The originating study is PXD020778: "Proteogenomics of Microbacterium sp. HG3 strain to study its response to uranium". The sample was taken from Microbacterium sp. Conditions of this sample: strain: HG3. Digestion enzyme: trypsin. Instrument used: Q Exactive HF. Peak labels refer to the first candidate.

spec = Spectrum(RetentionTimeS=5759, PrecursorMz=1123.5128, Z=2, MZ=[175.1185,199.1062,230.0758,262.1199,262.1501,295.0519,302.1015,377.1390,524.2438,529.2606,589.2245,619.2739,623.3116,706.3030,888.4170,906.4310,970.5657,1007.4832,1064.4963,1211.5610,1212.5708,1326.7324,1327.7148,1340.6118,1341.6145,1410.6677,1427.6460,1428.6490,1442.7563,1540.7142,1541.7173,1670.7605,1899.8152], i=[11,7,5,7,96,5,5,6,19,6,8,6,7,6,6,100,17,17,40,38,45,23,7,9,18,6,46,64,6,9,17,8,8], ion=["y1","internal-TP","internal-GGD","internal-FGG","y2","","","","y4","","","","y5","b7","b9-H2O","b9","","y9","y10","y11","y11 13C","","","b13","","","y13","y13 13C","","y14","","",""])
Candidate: VTFGGDELSEFGTPGEVFDSR
Confidence: 0.99
Molecular formula: C99H144N24O36; Mass error: -2.9 ppm; Bonds covered: 11 of 20; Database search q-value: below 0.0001; Residues the ladder does not order: V1-E7, P14-E16, F18-D19